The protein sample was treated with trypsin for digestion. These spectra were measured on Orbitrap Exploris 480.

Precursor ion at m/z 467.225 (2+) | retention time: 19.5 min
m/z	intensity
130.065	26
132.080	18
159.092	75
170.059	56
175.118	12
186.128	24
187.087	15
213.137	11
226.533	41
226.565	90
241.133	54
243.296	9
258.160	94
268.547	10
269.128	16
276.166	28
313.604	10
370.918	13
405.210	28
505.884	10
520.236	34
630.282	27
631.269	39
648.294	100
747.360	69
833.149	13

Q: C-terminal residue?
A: That is arginine (R).

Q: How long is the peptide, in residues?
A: Residues: 7.

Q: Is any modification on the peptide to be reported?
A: No, none.

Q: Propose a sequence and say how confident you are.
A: WVQDETR
Chance of being right: 0.99
Other possibilities: n/a

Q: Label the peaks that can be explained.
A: 159.092 imm W | 175.118 y1 | 258.160 a2 | 276.166 y2 | 405.210 y3 | 520.236 y4 | 630.282 y5-H2O | 631.269 y5-NH3 | 648.294 y5 | 747.360 y6

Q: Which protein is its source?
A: Monosaccharide ABC transporter substrate-binding protein, CUT2 family (SAMN02745226_00333, A0A1M7RY77), residues 37 to 43.

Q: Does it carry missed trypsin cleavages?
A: No site was missed.